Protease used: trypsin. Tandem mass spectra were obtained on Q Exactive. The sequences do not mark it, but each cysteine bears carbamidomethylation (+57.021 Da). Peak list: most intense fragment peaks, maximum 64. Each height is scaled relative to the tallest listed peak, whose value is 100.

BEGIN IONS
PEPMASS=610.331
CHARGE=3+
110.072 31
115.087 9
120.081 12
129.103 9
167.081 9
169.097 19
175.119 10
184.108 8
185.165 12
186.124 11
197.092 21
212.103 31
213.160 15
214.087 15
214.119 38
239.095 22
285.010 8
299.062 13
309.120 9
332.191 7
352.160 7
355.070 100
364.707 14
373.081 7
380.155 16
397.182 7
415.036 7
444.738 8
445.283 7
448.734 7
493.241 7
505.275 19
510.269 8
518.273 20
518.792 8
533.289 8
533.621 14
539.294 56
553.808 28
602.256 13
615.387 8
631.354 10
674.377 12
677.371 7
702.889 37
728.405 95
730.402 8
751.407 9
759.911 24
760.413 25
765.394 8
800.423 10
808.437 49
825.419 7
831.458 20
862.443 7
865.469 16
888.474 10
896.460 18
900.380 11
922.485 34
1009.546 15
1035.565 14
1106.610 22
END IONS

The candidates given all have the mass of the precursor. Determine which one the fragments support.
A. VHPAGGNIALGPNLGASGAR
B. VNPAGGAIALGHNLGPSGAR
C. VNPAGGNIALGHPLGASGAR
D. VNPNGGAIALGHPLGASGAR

The peptide is VNPNGGAIALGHPLGASGAR (D). Matches (b and y ions) = 4 for A, 6 for B, 13 for C and 15 for D.

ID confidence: 99%
Peaks accounted for: 728.405: y8, 539.294: y18+++, 808.437: y18++, 214.119: b2, 702.889: y16++, 922.485: y10, 110.072: Imm-H, 212.103: NP internal, 553.808: y12++, 760.413: y17++ M+1, 759.911: y17++, 1106.610: y12, 197.092: b2-NH3, 518.273: y6, 865.469: y9, 1035.565: y11, 364.707: y8++, 674.377: y15++, 186.124: a2, 631.354: y7, 175.119: y1, 510.269: PNGGAI internal, 184.108: NP-CO internal, 397.182: PNGGA internal